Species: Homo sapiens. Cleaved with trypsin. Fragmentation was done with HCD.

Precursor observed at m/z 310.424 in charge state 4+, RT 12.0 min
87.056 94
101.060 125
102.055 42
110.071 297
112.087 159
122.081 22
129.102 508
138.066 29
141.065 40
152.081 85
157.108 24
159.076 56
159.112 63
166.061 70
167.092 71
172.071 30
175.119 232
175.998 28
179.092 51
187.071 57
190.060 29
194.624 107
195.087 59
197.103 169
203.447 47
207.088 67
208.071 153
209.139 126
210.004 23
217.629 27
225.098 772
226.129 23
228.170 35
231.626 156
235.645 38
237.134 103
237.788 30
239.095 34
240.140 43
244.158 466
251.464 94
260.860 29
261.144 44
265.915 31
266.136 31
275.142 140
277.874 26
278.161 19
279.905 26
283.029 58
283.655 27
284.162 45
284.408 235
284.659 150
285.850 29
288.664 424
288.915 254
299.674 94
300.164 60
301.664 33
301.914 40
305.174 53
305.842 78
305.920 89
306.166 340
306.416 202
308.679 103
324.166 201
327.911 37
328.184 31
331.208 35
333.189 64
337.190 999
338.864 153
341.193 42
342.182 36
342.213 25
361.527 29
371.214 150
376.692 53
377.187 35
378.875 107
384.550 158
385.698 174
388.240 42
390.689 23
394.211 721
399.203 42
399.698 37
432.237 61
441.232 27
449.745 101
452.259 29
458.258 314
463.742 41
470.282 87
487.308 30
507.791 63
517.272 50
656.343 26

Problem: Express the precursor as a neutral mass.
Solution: 1237.667 Da, obtained as 4 × (m/z − 1.00728).

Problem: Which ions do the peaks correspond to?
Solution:
| m/z | ion |
|---|---|
| 87.056 | imm. N |
| 102.055 | imm. E |
| 110.071 | imm. H |
| 112.087 | imm. R-NH3 |
| 157.108 | y1-H2O+ |
| 159.076 | int GE-CO |
| 172.071 | int NG |
| 175.119 | y1+ |
| 187.071 | int GE |
| 194.624 | y3++ |
| 197.103 | a2+ |
| 207.088 | b2-H2O+ |
| 209.139 | int HV-CO |
| 217.629 | b4-H2O++ |
| 225.098 | b2+ |
| 228.170 | int VK |
| 235.645 | y4-NH3++ |
| 237.134 | int HV |
| 244.158 | y4++ |
| 275.142 | b5-NH3++ |
| 283.655 | b5++ |
| 288.664 | y10++++ |
| 288.915 | y10++++ isotope |
| 299.674 | y5-H2O++ |
| 300.164 | y5-NH3++ |
| 305.842 | y8+++ |
| 305.920 | prec-H2O++++ |
| 306.166 | prec-NH3++++ |
| 306.416 | prec-NH3++++ isotope |
| 308.679 | y5++ |
| 324.166 | b3+ |
| 328.184 | y6-H2O++ |
| 337.190 | y6++ |
| 338.864 | y9+++ |
| 342.213 | int VKN |
| 371.214 | y3-NH3+ |
| 384.550 | y10+++ |
| 385.698 | y7-NH3++ |
| 388.240 | y3+ |
| 394.211 | y7++ |
| 449.745 | y8-NH3++ |
| 452.259 | b4+ |
| 458.258 | y8++ |
| 470.282 | y4-NH3+ |
| 487.308 | y4+ |
| 507.791 | y9++ |
| 656.343 | y6-NH3+ |

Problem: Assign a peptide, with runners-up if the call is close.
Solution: SHVKNGEVGRR (prob. 99%)